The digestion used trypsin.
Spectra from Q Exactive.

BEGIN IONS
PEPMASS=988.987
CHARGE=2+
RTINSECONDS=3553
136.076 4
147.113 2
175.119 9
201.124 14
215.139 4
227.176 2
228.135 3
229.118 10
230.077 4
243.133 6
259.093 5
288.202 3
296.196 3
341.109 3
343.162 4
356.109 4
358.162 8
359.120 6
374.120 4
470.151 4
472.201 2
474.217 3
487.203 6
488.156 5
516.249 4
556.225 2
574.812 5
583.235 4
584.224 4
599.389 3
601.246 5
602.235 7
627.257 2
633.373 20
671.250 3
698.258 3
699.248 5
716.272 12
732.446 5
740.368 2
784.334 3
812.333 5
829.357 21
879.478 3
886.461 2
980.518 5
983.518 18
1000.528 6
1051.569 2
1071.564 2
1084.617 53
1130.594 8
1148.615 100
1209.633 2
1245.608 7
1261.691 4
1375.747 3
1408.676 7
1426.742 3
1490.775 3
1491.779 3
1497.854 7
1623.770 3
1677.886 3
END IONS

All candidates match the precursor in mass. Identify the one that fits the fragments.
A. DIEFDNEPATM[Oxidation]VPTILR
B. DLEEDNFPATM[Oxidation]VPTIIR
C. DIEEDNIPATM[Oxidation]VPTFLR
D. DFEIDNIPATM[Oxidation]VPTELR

C, which is DIEEDNIPATM[Oxidation]VPTFLR.

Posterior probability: 99%
Interpreted peaks:
1148.615  y10
1084.617  y10-CH4SO
829.357  b7
633.373  y5
201.124  a2
716.272  b6
229.118  b2
175.119  y1
358.162  b3
1130.594  y10-H2O
602.235  b5
487.203  b4
243.133  int(IE)
359.120  int(EDN)
812.333  b7-NH3
732.446  y6
699.248  b6-NH3
980.518  y8
488.156  int(EEDN)
259.093  int(EE)
574.812  y10++
374.120  int(EED)
215.139  int(IE-CO)
516.249  int(PATM[Oxidation]V)
584.224  b5-H2O
356.109  int(EED-H2O)
343.162  int(DNI)
1261.691  y11
230.077  int(DN)
228.135  int(NI)
288.202  y2
698.258  b6-H2O
879.478  y7
1375.747  y12
1491.779  y13 isotope
341.109  int(EDN-H2O)
1490.775  y13
1051.569  y9
472.201  int(EDNI)